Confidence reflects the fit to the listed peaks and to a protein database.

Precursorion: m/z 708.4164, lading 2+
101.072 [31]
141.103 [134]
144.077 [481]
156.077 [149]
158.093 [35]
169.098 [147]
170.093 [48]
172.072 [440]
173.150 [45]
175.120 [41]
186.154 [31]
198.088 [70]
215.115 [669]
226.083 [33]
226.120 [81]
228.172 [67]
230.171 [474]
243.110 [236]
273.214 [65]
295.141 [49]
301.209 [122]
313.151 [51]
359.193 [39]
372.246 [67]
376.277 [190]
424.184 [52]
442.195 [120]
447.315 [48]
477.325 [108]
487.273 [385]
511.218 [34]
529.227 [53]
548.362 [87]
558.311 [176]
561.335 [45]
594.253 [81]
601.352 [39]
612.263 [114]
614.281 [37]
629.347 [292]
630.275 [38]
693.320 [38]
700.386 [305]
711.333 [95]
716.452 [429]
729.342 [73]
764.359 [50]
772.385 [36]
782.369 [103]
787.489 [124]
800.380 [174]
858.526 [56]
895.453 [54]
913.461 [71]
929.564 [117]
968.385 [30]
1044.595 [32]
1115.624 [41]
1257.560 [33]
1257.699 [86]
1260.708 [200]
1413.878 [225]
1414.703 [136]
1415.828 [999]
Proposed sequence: [+229.1629]-AADAAAPAATK[+229.1629]
Match confidence: secure
Other possibilities: n/a
PTMs: a TMT 6/10/11-plex tag on the N-terminus and a TMT 6/10/11-plex tag on K11
Calculated mass: 1414.8186 Da
Mass error: -0.2 ppm
Explained intensity: 46%
Bonds covered: 9 of 10
Protein match: Uncharacterized protein (H16_A3058, Q0K788)
Position in protein: 26-36
Stretches of unproven order: P7-A8
Fragment ions: 230.171 is tag ion | 273.214 is a1 | 301.209 is b1 | 372.246 is b2 | 376.277 is y1 | 477.325 is y2 | 487.273 is b3 | 548.362 is y3 | 558.311 is b4 | 601.352 is a5 | 629.347 is b5 | 700.386 is b6 | 716.452 is y5 | 787.489 is y6 | 858.526 is y7 | 929.564 is y8 | 1044.595 is y9 | 1115.624 is y10 | 1415.828 is precursor

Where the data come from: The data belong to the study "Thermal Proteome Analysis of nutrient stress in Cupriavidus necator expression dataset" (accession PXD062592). The sample was sourced from Cupriavidus necator H16. Conditions of this sample: strain: H16; material: cells. The proteins were cleaved with trypsin. The measurements were made on Q Exactive. Fragment m/z values are singly charged equivalents where a charge could be assigned, and as recorded otherwise.